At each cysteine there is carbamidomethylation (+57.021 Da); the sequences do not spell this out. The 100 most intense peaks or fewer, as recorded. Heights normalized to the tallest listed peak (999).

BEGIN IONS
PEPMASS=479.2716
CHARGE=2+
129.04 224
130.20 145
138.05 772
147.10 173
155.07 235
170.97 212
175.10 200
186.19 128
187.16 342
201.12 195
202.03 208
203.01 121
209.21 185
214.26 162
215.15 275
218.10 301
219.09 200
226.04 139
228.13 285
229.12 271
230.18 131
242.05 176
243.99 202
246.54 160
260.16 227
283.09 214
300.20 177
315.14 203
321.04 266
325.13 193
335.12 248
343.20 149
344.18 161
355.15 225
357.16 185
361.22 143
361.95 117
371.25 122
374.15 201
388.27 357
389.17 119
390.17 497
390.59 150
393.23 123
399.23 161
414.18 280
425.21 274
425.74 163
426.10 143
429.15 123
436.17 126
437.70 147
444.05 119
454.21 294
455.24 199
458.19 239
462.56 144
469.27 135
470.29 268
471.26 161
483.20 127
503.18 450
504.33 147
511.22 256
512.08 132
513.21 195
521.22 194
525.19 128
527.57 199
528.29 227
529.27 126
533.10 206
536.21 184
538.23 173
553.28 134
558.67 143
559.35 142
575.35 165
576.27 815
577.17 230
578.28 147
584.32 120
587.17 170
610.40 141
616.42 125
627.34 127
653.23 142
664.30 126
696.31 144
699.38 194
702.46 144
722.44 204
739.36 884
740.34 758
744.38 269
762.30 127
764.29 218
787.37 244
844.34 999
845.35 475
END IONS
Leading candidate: LGGNLDAVAK
Estimated probability: 99%
Chemical formula: C41H72N12O14
Calculated monoisotopic mass: 956.5291 Da
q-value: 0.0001
Species: Trichodesmium erythraeum
Observed mass: 956.529 Da
Order not fixed by the main ion series: N4-L5, A7-V8
Matched peaks: 129.04 y(1)-H2O | 147.10 y(1) | 170.97 b(2) | 201.12 y(2)-NH3 | 218.10 y(2) | 228.13 b(3) | 325.13 b(4)-NH3 | 388.27 y(4) | 389.17 y(4) isotope | 470.29 precursor-H2O++ | 503.18 y(5) | 504.33 y(5) isotope | 787.37 y(8) | 844.34 y(9) | 845.35 y(9) isotope

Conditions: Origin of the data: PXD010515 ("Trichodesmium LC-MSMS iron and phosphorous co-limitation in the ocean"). Source organism: Trichodesmium erythraeum IMS101. Experimental condition: strain: IMS101. The sample was digested using trypsin. Acquired on Orbitrap Fusion. Fragment masses are of low resolution, good to about 0.5 m/z.